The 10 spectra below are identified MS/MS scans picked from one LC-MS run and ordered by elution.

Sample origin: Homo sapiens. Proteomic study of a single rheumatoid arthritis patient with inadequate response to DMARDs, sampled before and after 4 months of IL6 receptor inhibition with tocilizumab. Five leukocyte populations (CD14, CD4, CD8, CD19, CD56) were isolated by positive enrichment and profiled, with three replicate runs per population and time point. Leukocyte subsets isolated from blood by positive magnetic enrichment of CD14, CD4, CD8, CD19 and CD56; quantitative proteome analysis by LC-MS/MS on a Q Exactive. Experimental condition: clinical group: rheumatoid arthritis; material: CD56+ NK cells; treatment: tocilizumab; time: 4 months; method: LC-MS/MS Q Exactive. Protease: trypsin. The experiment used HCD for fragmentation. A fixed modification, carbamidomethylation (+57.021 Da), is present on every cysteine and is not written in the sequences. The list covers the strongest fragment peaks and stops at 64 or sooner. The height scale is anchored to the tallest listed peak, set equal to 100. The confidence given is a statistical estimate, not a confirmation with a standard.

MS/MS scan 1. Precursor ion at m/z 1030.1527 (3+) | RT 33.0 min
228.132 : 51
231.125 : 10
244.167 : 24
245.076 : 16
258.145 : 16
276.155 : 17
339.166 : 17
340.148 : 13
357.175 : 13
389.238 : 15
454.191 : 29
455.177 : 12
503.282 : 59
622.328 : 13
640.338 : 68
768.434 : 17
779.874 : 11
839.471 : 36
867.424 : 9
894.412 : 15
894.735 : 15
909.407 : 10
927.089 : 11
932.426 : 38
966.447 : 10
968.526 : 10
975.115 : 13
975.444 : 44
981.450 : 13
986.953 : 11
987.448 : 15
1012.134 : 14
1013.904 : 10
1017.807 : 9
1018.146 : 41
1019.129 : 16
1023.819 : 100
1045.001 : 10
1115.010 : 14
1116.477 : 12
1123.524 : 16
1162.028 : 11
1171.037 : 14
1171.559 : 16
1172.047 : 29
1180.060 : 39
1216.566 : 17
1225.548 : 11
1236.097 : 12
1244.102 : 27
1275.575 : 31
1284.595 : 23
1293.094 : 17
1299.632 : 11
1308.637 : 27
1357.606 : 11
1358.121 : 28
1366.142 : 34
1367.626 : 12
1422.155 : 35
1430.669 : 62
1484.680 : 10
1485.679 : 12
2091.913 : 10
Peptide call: QVEDEKNSFREQLEEEEEAKHNLEK at M+1 - 90%
Ion assignments: b2 = 228.132, internal-ED = 245.076, y2-H2O = 258.145, y2 = 276.155, b3-H2O = 339.166, b3-NH3 = 340.148, b3 = 357.175, y3 = 389.238, b4-H2O = 454.191, b4-NH3 = 455.177, y4 = 503.282, y5-H2O = 622.328, y5 = 640.338, y6 = 768.434, y7 = 839.471, y8 = 968.526, b16-H2O^2 = 986.953, b16-NH3^2 = 987.448, parent-H2O^3 = 1023.819, b18-NH3^2 = 1116.477, y19-NH3^2 = 1171.559, y19^2 = 1180.060, b10-NH3 = 1216.566, y20^2 = 1244.102, b21^2 = 1293.094, y21-H2O^2 = 1299.632, y21^2 = 1308.637, y22^2 = 1366.142, y23-NH3^2 = 1422.155, y23^2 = 1430.669, y12 = 1484.680, y12 isotope = 1485.679

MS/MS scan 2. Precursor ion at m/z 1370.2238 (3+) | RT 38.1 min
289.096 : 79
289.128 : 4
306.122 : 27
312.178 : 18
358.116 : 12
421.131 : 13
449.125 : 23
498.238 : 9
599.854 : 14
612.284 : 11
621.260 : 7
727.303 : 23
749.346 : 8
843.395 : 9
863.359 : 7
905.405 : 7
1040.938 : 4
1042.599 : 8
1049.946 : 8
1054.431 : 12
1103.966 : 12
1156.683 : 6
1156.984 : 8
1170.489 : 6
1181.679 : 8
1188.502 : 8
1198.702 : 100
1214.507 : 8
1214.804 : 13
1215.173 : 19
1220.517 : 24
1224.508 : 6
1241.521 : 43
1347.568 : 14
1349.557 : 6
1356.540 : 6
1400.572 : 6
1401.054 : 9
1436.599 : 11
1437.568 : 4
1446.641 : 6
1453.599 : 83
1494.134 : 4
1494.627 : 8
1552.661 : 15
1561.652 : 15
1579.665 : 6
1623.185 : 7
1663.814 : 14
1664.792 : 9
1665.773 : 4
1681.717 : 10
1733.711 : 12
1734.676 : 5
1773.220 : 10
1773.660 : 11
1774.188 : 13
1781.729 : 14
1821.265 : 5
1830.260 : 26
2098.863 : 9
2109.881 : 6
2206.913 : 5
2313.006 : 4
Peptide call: CGACPPGYSGNGIQCTDVDECKEVPDACFNHNGEHR at M+1 - 90%
Ion assignments: b3 = 289.096, y2 = 312.178, a4 = 421.131, b4 = 449.125, y4 = 498.238, y5 = 612.284, y10^2 = 621.260, y12^2 = 727.303, y6 = 749.346, y15^2 = 905.405, y17-H2O^2 = 1040.938, y17^2 = 1049.946, y19^2 = 1156.984, y9 = 1170.489, y20^2 = 1214.507, y10-NH3 = 1224.508, y10 = 1241.521, y11 = 1356.540, y23-NH3^2 = 1400.572, y12-NH3 = 1436.599, y12 = 1453.599, y25^2 = 1494.134, y25^2 isotope = 1494.627, y13 = 1552.661, y27^2 = 1579.665, y28^2 = 1623.185, y14 = 1681.717, y31-NH3^2 = 1773.220, y31^2 = 1781.729, y32-H2O^2 = 1821.265, y32^2 = 1830.260, y17 = 2098.863, y19 = 2313.006

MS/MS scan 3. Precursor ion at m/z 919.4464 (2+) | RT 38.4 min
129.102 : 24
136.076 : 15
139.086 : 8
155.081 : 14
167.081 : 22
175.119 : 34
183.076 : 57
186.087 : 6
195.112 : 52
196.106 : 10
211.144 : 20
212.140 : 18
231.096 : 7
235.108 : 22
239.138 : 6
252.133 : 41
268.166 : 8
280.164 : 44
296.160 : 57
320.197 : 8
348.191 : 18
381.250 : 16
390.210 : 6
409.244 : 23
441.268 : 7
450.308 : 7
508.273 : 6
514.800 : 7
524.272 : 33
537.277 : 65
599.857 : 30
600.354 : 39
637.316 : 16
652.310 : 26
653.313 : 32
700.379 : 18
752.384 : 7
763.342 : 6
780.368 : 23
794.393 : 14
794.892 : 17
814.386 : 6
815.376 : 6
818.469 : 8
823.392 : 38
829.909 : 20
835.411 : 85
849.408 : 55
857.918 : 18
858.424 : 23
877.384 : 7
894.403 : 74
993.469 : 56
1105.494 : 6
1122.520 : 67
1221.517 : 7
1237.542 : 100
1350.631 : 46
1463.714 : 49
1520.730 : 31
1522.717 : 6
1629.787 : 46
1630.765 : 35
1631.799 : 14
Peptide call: [Acetyl]-M[Oxidation]KGLIDEVNQDFTNR - 90%
Ion assignments: y1 = 175.119, y3 = 390.210, y4 = 537.277, y5 = 652.310, y6-NH3 = 763.342, y6 = 780.368, y7-NH3 = 877.384, y7 = 894.403, y8 = 993.469, y9-NH3 = 1105.494, y9 = 1122.520, y10 = 1237.542, y11 = 1350.631, y12 = 1463.714, y13 = 1520.730, y14-NH3 = 1631.799

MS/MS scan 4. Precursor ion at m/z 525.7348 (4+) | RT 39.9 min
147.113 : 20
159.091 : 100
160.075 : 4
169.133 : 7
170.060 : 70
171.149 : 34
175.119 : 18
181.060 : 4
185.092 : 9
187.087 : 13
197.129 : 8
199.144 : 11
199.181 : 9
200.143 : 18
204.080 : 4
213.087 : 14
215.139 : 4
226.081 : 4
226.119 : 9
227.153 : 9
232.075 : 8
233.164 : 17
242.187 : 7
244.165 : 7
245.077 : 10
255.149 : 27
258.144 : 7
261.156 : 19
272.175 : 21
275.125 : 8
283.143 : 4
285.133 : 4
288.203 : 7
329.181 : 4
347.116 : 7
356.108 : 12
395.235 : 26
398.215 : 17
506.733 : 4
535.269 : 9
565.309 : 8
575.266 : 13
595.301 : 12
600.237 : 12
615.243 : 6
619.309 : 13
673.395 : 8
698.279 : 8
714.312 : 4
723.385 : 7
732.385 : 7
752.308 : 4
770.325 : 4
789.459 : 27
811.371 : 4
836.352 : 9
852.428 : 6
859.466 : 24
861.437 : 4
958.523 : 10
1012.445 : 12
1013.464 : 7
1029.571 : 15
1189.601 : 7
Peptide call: WLQDEMFHSDFQHHNK at M+1 - 90%
Ion assignments: y1 = 147.113, imm. W = 159.091, y2 = 261.156, a2 = 272.175, y3 = 398.215, y8^2 = 506.733, y4 = 535.269, y9^2 = 575.266, y11^2 = 714.312, y12-NH3^2 = 770.325, y13^2 = 836.352

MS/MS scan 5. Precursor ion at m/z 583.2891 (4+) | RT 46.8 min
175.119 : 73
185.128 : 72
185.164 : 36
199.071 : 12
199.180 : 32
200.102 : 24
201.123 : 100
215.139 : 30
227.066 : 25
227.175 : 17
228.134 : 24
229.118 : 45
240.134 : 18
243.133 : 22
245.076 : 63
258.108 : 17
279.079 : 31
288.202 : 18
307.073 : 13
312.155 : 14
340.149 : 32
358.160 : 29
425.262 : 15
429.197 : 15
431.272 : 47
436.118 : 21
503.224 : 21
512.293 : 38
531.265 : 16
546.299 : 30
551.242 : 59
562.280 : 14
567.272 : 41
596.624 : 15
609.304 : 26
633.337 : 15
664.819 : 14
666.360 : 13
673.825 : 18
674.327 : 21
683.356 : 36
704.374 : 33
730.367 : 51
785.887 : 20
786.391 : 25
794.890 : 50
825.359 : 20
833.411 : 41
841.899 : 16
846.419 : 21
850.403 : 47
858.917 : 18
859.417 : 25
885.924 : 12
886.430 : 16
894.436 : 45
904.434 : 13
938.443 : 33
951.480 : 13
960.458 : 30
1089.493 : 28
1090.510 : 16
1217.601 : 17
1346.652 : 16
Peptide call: ALEDLAQELEKENYHDQKR at M+1 - 90%
Ion assignments: y1 = 175.119, b2 = 185.128, internal-LED-H2O = 340.149, internal-LED = 358.160, b4 = 429.197, y3 = 431.272, y4 = 546.299, y14^3 = 596.624, y9^2 = 609.304, y10-H2O^2 = 664.819, y10^2 = 673.825, y10^2 isotope = 674.327, y5 = 683.356, y11^2 = 730.367, y12-H2O^2 = 785.887, y12-H2O^2 isotope = 786.391, y12^2 = 794.890, y6 = 846.419, y13-NH3^2 = 850.403, y13^2 = 858.917, y13^2 isotope = 859.417, y14-NH3^2 = 885.924, y14-NH3^2 isotope = 886.430, y14^2 = 894.436, y7 = 960.458, y9 = 1217.601, y10 = 1346.652

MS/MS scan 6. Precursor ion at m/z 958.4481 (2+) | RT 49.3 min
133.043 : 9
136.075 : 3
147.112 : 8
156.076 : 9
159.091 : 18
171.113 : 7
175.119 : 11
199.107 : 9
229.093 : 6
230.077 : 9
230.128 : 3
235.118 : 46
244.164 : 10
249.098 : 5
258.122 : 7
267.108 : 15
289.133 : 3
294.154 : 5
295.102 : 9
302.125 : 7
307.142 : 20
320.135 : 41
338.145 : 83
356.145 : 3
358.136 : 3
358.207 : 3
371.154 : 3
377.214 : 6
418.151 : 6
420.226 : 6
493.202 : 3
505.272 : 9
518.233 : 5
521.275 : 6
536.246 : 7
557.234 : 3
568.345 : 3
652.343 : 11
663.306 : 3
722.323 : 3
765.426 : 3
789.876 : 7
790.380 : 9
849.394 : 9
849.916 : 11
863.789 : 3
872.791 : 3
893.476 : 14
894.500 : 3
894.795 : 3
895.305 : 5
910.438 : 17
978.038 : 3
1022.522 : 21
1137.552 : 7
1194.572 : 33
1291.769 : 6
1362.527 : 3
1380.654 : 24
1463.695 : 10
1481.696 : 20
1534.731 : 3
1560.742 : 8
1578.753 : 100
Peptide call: AEHPTWGDEQLFQTTR - 99%
Ion assignments: imm. W = 159.091, internal-PT-CO = 171.113, y1 = 175.119, internal-PT = 199.107, internal-HP = 235.118, internal-EH-H2O = 249.098, internal-EH = 267.108, b3-H2O = 320.135, b3 = 338.145, y3 = 377.214, y4 = 505.272, b5-H2O = 518.233, b5 = 536.246, internal-PTWGD = 557.234, y5 = 652.343, b6 = 722.323, y6 = 765.426, y13^2 = 789.876, y13^2 isotope = 790.380, y7 = 893.476, y8 = 1022.522, y9 = 1137.552, y10 = 1194.572, y11 = 1380.654, y12-H2O = 1463.695, y12 = 1481.696, y13-H2O = 1560.742, y13 = 1578.753

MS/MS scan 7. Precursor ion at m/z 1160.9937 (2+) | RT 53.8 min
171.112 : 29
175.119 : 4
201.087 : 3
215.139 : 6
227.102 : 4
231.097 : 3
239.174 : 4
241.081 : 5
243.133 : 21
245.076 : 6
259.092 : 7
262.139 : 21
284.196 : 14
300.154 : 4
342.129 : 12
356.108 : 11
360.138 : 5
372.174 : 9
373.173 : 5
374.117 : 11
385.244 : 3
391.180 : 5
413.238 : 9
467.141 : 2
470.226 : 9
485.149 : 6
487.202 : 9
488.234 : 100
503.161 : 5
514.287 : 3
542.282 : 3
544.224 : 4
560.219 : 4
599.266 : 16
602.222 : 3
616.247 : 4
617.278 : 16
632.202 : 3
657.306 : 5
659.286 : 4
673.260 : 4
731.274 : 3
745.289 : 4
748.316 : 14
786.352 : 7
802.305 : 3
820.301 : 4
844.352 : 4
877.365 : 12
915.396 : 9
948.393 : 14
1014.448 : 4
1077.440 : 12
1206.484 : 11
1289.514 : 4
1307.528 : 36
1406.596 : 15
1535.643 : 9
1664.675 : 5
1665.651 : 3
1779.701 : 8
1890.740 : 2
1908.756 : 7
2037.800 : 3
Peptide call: AVLEEDEEVTEEAEMEPEDK - 99%
Ion assignments: b2 = 171.112, internal-EA = 201.087, internal-LE-CO = 215.139, internal-EP = 227.102, internal-TE = 231.097, internal-EE-H2O = 241.081, internal-LE = 243.133, internal-ED = 245.076, internal-EE = 259.092, y2 = 262.139, b3 = 284.196, internal-PED = 342.129, internal-EED-H2O = 356.108, internal-TEE = 360.138, internal-LEE = 372.174, y3-H2O = 373.173, internal-EED = 374.117, a4 = 385.244, y3 = 391.180, b4 = 413.238, y4-H2O = 470.226, internal-LEED = 487.202, y4 = 488.234, internal-EEDE = 503.161, a5 = 514.287, b5 = 542.282, y5-H2O = 599.266, y5 = 617.278, b6 = 657.306, y6 = 748.316, b7 = 786.352, y7 = 877.365, b8 = 915.396, y8 = 948.393, b9 = 1014.448, y9 = 1077.440, y10 = 1206.484, y11-H2O = 1289.514, y11 = 1307.528, y12 = 1406.596, y13 = 1535.643, y14 = 1664.675, y15 = 1779.701, y16-H2O = 1890.740, y16 = 1908.756, y17 = 2037.800

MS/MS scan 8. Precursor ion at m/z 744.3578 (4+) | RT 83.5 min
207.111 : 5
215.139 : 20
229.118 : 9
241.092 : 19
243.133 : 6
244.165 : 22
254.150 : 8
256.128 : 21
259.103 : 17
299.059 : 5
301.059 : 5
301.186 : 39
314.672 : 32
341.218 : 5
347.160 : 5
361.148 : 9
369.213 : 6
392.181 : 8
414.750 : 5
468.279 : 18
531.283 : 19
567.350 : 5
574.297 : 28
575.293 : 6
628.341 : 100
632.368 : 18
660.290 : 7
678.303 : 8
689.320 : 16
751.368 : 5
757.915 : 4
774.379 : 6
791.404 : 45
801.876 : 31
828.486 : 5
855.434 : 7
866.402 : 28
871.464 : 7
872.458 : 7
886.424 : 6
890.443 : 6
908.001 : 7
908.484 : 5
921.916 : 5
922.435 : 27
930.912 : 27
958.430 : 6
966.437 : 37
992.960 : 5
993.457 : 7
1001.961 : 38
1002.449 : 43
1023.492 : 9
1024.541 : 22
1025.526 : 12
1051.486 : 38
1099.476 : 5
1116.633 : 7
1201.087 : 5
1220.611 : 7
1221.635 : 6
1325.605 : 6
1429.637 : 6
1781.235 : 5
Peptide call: GNSFPASLVVAAEEGEREQNSLDSWGPK - 90%
Ion assignments: internal-LD = 229.118, b3-H2O = 241.092, y2 = 244.165, internal-PAS = 256.128, b3 = 259.103, y3 = 301.186, internal-VVAA = 341.218, internal-PASL = 369.213, internal-PASLV = 468.279, internal-PASLVV = 567.350, y5 = 574.297, y6 = 689.320, b8 = 774.379, y14^2 = 801.876, b9-H2O = 855.434, y15^2 = 866.402, y16-H2O^2 = 921.916, b18^2 = 922.435, y16^2 = 930.912, y17^2 = 966.437, y18-H2O^2 = 992.960, y18-NH3^2 = 993.457, y18^2 = 1001.961, b11-H2O = 1025.526, y19^2 = 1051.486, b23^2 = 1201.087

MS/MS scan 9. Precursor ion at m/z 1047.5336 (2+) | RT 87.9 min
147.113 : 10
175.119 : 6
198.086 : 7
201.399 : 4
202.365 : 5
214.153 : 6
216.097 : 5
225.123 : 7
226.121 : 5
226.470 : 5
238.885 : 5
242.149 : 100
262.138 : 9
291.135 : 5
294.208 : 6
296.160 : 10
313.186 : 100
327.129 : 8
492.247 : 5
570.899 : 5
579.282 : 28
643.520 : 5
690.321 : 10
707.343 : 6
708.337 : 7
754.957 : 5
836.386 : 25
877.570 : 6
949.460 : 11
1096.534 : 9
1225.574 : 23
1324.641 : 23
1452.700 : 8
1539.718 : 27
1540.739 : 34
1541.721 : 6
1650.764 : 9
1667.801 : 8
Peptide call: LQALQSQVEFLEQSMVDK at M+1 - 90%
Ion assignments: y1 = 147.113, internal-QS-H2O = 198.086, a2 = 214.153, internal-QS = 216.097, b2-NH3 = 225.123, b2 = 242.149, y2 = 262.138, b3-NH3 = 296.160, b3 = 313.186, y4 = 492.247, y5 = 579.282, y6-NH3 = 690.321, y6 = 707.343, y7 = 836.386, y8 = 949.460, y9 = 1096.534, y10 = 1225.574, y11 = 1324.641, y12 = 1452.700, y13 = 1539.718, y14-NH3 = 1650.764, y14 = 1667.801

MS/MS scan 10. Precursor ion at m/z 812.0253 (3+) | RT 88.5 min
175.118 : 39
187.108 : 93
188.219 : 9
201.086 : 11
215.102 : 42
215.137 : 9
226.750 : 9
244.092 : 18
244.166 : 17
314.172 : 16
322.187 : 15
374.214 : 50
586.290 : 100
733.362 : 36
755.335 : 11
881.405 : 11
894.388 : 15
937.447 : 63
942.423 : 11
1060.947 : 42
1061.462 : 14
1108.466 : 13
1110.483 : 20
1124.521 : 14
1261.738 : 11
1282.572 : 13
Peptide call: DVVSCFRDEMAGEGFFPDQAR at M+1 - 90%
Ion assignments: y1 = 175.118, a2 = 187.108, b2 = 215.102, internal-DQ = 244.092, b3 = 314.172, y3 = 374.214, y5 = 586.290, y6 = 733.362, y8 = 937.447, b9 = 1108.466